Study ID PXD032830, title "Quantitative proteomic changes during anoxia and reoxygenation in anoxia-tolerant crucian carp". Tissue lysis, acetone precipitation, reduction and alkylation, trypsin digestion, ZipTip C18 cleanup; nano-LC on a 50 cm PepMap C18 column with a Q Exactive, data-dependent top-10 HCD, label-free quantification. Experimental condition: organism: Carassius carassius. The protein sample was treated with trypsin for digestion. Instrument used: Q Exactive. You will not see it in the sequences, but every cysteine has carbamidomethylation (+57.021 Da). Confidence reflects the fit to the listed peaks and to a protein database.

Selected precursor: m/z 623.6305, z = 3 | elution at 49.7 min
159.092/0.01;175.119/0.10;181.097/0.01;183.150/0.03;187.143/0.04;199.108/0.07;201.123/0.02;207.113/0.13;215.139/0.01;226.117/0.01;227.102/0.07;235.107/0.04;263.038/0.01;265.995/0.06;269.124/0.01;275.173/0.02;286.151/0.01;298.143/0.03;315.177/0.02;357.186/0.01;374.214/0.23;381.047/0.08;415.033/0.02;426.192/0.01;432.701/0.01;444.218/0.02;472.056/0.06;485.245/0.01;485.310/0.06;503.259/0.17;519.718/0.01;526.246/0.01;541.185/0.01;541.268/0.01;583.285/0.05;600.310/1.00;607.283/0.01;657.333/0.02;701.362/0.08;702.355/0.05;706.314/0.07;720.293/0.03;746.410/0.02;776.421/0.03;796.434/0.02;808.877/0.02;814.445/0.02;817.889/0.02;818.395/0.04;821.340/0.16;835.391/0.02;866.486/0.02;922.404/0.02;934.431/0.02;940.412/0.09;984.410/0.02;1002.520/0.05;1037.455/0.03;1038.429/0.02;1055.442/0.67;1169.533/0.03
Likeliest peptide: AYTGREFDDLTPEAQR (99%)
PTMs: none
Formula: C80H121N23O29
Calculated monoisotopic mass: 1867.8701 Da
Precursor mass error: -0.2 ppm
Intensity explained: 72%
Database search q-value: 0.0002
Peak annotations: y1 (175.119) | internal-TP-H2O (181.097) | internal-LT-CO (187.143) | internal-TP (199.108) | a2 (207.113) | internal-LT (215.139) | internal-PE (227.102) | b2 (235.107) | y2-NH3 (286.151) | internal-TGR (315.177) | y3-NH3 (357.186) | y3 (374.214) | internal-TGRE (444.218) | y4-H2O (485.245) | y4 (503.259) | y5-NH3 (583.285) | y5 (600.310) | y6 (701.362) | y7-H2O (796.434) | y14-H2O²⁺ (808.877) | y7 (814.445) | y14²⁺ (817.889) | b8-H2O (922.404) | b8 (940.412) | b9 (1055.442)